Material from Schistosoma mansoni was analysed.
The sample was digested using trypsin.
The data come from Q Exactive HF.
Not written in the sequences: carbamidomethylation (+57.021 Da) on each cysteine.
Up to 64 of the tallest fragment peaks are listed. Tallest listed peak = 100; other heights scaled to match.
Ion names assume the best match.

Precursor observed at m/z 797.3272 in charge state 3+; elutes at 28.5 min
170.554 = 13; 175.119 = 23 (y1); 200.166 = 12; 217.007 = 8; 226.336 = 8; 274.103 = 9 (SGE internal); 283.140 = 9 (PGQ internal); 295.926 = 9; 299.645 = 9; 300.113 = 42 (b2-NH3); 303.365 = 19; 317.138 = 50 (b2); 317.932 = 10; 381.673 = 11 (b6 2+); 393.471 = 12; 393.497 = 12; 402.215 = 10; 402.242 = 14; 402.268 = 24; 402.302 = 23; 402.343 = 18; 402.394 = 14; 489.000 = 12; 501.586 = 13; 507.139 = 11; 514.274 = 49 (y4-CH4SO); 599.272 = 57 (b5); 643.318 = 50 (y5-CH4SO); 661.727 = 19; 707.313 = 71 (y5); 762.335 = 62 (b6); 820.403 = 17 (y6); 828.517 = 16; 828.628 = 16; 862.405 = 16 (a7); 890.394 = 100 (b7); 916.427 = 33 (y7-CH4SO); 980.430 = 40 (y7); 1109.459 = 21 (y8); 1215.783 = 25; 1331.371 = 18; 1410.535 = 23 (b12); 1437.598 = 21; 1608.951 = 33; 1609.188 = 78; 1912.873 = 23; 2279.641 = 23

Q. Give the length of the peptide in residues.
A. 19 residues long.

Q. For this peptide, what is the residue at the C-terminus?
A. Arginine (R).

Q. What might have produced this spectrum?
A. CRPGQYQCSSGECIEQQM[+15.9949]R
Estimated confidence: near certain

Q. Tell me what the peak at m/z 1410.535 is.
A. Identity of m/z 1410.535: b12 - the first 12 residues (CRPGQYQCSSGE), charge 1+.

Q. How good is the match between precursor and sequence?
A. Error in ppm: -2.9 (calculated m/z 797.3295).

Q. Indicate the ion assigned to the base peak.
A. The peak at m/z 890.394 is the ion b7, which here means the first 7 residues (CRPGQYQ), charge 1+.